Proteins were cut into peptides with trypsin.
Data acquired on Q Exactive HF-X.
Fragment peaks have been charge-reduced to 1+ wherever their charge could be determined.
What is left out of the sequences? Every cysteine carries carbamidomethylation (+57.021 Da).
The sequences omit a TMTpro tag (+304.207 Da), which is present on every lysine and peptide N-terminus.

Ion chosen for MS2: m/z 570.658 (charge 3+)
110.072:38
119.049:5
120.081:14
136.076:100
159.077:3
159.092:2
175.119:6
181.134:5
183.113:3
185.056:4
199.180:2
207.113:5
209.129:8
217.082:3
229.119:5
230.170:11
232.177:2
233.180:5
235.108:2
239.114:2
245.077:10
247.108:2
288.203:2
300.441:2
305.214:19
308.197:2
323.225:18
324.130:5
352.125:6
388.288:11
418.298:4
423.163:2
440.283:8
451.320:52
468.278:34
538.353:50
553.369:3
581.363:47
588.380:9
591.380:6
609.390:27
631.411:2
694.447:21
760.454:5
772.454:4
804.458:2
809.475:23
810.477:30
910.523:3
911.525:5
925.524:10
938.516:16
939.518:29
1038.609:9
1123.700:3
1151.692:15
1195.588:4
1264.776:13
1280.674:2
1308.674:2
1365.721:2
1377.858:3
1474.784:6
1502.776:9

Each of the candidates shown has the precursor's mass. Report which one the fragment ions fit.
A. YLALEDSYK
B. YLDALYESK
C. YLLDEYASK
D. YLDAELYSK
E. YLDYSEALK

Answer C: YLLDEYASK.

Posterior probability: 0.99
Fragment ions: y1 +K = 451.320 | y2 +S = 538.353 | y3 +A = 609.390 | y4 +Y = 772.454 | b1 +Y = 468.278 | b2 +L = 581.363 | b3 +L = 694.447 | b4 +D = 809.475 | b5 +E = 938.516 | y3-18 = 591.380 | a1 = 440.283 | a2 = 553.369 | a5 = 910.523 | int AS = 159.077 | int YA-28 = 207.113 | int DE-28 = 217.082 | int LD = 229.119 | int YA = 235.108 | int DE = 245.077 | imm(Y) = 136.076 | whole tag = 305.214